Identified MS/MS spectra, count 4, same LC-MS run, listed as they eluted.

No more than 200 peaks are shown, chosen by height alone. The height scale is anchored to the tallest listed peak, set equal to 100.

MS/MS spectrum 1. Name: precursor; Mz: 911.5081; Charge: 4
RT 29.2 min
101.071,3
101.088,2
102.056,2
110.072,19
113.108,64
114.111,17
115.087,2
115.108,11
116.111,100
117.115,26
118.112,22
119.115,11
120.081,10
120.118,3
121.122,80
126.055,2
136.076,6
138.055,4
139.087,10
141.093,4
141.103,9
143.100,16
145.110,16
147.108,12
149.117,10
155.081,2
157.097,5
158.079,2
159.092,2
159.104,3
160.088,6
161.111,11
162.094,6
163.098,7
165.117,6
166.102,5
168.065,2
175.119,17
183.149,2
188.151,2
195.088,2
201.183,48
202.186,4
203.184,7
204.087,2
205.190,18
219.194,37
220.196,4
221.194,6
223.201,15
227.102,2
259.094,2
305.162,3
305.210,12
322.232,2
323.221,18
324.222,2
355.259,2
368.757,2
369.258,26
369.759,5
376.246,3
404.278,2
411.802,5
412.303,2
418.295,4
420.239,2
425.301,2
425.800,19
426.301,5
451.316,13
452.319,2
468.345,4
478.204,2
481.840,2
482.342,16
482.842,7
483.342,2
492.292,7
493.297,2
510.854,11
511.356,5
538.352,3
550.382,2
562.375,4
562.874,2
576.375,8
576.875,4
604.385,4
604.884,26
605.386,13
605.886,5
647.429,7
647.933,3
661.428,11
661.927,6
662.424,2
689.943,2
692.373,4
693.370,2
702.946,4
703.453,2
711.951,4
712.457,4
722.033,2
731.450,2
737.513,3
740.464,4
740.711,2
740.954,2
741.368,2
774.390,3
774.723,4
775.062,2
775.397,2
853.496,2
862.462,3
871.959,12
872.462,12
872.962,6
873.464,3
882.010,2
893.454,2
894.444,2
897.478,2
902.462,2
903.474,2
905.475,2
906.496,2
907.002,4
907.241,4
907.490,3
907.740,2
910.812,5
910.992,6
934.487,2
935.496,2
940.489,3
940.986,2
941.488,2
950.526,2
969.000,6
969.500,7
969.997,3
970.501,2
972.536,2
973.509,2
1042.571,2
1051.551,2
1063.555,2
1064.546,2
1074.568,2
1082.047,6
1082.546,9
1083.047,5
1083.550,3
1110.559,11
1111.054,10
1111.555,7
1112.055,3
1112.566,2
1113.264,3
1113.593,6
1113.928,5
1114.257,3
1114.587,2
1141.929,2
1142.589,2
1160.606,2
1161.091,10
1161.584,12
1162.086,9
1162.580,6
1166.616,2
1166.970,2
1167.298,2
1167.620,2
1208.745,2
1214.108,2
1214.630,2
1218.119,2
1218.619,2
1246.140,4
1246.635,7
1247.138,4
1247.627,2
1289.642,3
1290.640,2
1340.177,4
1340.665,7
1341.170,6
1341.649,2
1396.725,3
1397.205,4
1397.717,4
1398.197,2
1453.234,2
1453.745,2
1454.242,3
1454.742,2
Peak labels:
mz,ion
175.119,y1
492.292,y4
692.373,y6
934.487,y8
1063.555,y9
1289.642,y11
871.959,y15++
940.489,y16++
969.000,y17++
1082.047,y19++
1110.559,y20++
740.711,y20+++
1161.091,y21++
774.390,y21+++
1246.140,y23++
1340.177,y25++
1396.725,y26++
1453.234,y27++
737.513,b1
369.258,b1++
425.800,b2++
482.342,b3++
510.854,b4++
576.375,b5++
604.884,b6++
661.428,b7++
711.951,b8++
740.464,b9++
882.010,b12++
305.162,y2-NH3
702.946,b8-H2O++
731.450,b9-H2O++
907.002,precursor-NH3++++
102.056,imm E
110.072,imm H
305.210,whole tag
113.108,tag reporter
114.111,tag reporter
115.108,tag reporter
116.111,tag reporter
117.115,tag reporter
118.112,tag reporter
119.115,tag reporter
120.118,tag reporter
121.122,tag reporter
369.759,b1++ M+1
426.301,b2++ M+1
482.842,b3++ M+1
483.342,b3++ M+2
493.297,y4 M+1
511.356,b4++ M+1
576.875,b5++ M+1
605.386,b6++ M+1
605.886,b6++ M+2
661.927,b7++ M+1
662.424,b7++ M+2
703.453,b8-H2O++ M+1
712.457,b8++ M+1
774.723,y21+++ M+1
775.062,y21+++ M+2
775.397,y21+++ M+3
872.462,y15++ M+1
872.962,y15++ M+2
873.464,y15++ M+3
935.496,y8 M+1
940.986,y16++ M+1
941.488,y16++ M+2
969.500,y17++ M+1
969.997,y17++ M+2
970.501,y17++ M+3
1082.546,y19++ M+1
1083.047,y19++ M+2
1083.550,y19++ M+3
1111.054,y20++ M+1
1111.555,y20++ M+2
1112.055,y20++ M+3
1161.584,y21++ M+1
1162.086,y21++ M+2
1162.580,y21++ M+3
1246.635,y23++ M+1
1247.138,y23++ M+2
1290.640,y11 M+1
1453.745,y27++ M+1
1454.242,y27++ M+2
1454.742,y27++ M+3
Top candidate: (+304.21)-K(+304.21)ILGMGITGPEGHPLSRPEELEAEAVFR as its M+1 isotope - 0.99

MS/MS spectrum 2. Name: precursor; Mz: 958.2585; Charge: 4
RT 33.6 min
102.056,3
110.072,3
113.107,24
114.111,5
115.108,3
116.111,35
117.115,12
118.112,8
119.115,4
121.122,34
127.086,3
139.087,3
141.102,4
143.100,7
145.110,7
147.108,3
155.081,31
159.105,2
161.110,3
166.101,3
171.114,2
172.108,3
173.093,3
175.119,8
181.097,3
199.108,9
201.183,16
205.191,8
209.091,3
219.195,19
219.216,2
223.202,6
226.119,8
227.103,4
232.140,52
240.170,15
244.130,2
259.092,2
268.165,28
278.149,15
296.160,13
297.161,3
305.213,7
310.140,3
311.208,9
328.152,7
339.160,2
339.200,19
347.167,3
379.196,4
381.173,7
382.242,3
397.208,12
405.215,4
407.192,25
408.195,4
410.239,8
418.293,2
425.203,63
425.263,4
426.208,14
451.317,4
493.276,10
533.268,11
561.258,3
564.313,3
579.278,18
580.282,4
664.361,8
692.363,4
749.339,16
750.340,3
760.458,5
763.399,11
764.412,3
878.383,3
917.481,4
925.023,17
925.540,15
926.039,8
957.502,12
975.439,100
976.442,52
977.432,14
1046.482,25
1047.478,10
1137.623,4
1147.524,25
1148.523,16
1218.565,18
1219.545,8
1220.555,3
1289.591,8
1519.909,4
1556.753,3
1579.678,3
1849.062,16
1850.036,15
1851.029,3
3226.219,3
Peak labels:
mz,ion
175.119,y1
232.140,y2
347.167,y3
533.268,y5
749.339,y7
878.383,y8
975.439,y9
1046.482,y10
1147.524,y11
1218.565,y12
1289.591,y13
1556.753,y16
1519.909,b8
760.458,b8++
1849.062,b11
925.023,b11++
226.119,AAT-H2O internal
244.130,AAT internal
268.165,PGL internal
278.149,PPT-H2O internal
296.160,PPT internal
310.140,PTE-H2O internal
328.152,PTE internal
339.200,PGLA internal
397.208,EPGL internal
410.239,PGLAA internal
425.203,EPPT internal
579.278,PPTEPG internal
102.056,imm E
305.213,whole tag
113.107,tag reporter
114.111,tag reporter
115.108,tag reporter
116.111,tag reporter
117.115,tag reporter
118.112,tag reporter
119.115,tag reporter
121.122,tag reporter
297.161,PPT internal M+1
426.208,EPPT internal M+1
580.282,PPTEPG internal M+1
750.340,y7 M+1
976.442,y9 M+1
1047.478,y10 M+1
1148.523,y11 M+1
Top candidate: (+304.21)-NK(+304.21)VNNLLDSLEPPTEPGLAATAPESESVDGR as its M+1 isotope - 0.90

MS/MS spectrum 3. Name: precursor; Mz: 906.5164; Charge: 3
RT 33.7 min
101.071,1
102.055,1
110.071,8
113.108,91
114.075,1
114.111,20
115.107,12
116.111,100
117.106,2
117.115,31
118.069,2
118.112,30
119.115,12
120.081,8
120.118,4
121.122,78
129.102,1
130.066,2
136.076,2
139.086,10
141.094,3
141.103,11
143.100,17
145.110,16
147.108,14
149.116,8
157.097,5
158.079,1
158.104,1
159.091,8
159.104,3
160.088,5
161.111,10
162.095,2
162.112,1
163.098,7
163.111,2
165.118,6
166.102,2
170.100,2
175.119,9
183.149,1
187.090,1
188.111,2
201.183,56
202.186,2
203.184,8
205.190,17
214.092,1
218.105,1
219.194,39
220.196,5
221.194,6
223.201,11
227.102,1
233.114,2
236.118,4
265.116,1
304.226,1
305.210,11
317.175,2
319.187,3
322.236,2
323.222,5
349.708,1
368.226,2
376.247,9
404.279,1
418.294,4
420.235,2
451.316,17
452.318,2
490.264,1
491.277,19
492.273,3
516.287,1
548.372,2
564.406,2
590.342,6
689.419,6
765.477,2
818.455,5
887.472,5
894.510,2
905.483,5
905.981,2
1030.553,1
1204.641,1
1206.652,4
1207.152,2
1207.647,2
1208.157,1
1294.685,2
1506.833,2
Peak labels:
mz,ion
451.316,y1
564.406,y2
765.477,y4
894.510,y5
376.247,b1
491.277,b2
590.342,b3
689.419,b4
818.455,b5
1204.641,b8
887.472,b6-H2O
102.055,imm E
159.091,imm W
305.210,whole tag
113.108,tag reporter
114.111,tag reporter
115.107,tag reporter
116.111,tag reporter
117.106,tag reporter
117.115,tag reporter
118.112,tag reporter
119.115,tag reporter
120.118,tag reporter
121.122,tag reporter
452.318,y1 M+1
Top candidate: (+304.21)-ADVVESWIGEK(+304.21)ENSLK(+304.21) as its M+1 isotope - 0.99

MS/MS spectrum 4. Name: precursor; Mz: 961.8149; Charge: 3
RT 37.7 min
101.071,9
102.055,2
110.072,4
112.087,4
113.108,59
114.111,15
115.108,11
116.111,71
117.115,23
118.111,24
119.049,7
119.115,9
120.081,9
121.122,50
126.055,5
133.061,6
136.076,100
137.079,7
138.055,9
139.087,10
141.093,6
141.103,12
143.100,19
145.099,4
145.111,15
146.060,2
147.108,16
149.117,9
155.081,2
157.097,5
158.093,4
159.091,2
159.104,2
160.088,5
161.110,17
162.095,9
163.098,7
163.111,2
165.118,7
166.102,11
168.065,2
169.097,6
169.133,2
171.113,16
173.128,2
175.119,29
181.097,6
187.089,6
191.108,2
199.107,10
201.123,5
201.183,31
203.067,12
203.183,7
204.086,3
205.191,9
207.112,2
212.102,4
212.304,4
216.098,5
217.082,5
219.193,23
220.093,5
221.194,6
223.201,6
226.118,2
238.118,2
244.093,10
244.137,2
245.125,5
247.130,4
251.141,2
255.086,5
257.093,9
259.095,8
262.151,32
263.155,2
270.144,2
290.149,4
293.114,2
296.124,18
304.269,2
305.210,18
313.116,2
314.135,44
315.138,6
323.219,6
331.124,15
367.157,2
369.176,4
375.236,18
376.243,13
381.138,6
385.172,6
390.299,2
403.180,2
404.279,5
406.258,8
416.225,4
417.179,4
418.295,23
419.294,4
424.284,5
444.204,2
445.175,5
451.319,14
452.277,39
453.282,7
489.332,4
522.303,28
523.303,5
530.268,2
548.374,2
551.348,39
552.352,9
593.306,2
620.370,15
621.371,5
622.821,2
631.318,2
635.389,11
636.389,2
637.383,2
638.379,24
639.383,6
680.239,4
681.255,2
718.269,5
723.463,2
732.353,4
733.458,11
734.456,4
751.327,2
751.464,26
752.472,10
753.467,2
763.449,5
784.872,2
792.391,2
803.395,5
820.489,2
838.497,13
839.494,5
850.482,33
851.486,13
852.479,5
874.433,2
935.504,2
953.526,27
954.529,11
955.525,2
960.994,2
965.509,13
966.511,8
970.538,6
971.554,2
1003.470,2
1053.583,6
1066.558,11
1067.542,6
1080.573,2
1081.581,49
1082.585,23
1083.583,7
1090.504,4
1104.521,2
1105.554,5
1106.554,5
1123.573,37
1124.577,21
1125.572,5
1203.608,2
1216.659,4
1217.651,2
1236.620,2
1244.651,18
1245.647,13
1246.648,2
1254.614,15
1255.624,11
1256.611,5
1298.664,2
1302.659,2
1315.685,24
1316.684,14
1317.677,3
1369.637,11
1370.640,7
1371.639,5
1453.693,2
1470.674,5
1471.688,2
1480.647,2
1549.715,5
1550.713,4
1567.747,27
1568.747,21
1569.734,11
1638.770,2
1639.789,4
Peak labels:
mz,ion
175.119,y1
262.151,y2
375.236,y3
522.303,y4
635.389,y5
763.449,y6
850.482,y7
965.509,y8
1066.558,y9
1123.573,y10
1254.614,y11
1369.637,y12
1470.674,y13
1567.747,y14
1638.770,y15
452.277,b1
551.348,b2
638.379,b3
751.464,b4
838.497,b5
953.526,b6
1081.581,b7
1244.651,b8
1315.685,b9
158.093,y1-NH3
244.137,y2-H2O
245.125,y2-NH3
1105.554,y10-H2O
1106.554,y10-NH3
1236.620,y11-H2O
1549.715,y14-H2O
620.370,b3-H2O
733.458,b4-H2O
820.489,b5-H2O
935.504,b6-H2O
1298.664,b9-NH3
424.284,a1
1053.583,a7
1216.659,a8
141.103,AP-CO internal
169.097,AP internal
171.113,PT-CO internal
173.128,SI-CO internal
181.097,PT-H2O internal
199.107,PT internal
201.123,SI internal
203.067,SD internal
216.098,SQ internal
217.082,TD internal
244.093,DQ internal
270.144,APT internal
296.124,PTD-H2O internal
313.116,SDQ-H2O internal
314.135,PTD internal
331.124,SDQ internal
385.172,APTD internal
403.180,SISD internal
445.175,PTDM internal
101.071,imm Q
112.087,imm R-NH3
136.076,imm Y
113.108,tag reporter
114.111,tag reporter
115.108,tag reporter
116.111,tag reporter
117.115,tag reporter
118.111,tag reporter
119.115,tag reporter
121.122,tag reporter
137.079,imm Y M+1
263.155,y2 M+1
315.138,PTD internal M+1
453.282,b1 M+1
523.303,y4 M+1
552.352,b2 M+1
621.371,b3-H2O M+1
636.389,y5 M+1
639.383,b3 M+1
734.456,b4-H2O M+1
752.472,b4 M+1
839.494,b5 M+1
851.486,y7 M+1
954.529,b6 M+1
955.525,b6 M+2
966.511,y8 M+1
1082.585,b7 M+1
1083.583,b7 M+2
1124.577,y10 M+1
1125.572,y10 M+2
1245.647,b8 M+1
1246.648,b8 M+2
1255.624,y11 M+1
1316.684,b9 M+1
1317.677,b9 M+2
1370.640,y12 M+1
1371.639,y12 M+2
1471.688,y13 M+1
1550.713,y14-H2O M+1
1568.747,y14 M+1
Top candidate: (+304.21)-FVSISDQYAPTDMGTDSQIFISR as its M+1 isotope - 0.99

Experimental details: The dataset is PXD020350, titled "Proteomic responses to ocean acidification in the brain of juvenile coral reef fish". The sample derives from Acanthochromis polyacanthus. Recorded for this sample: material: whole brain; time: juvenile, 5 weeks old; extract: protein, tryptic peptides, SCX fractionated; mixed channels: control and elevated CO2 (short-term, long-term, inter-generational) for sensitive and tolerant parental phenotypes. Peptides were generated by digestion with trypsin. Measured on Q Exactive HF.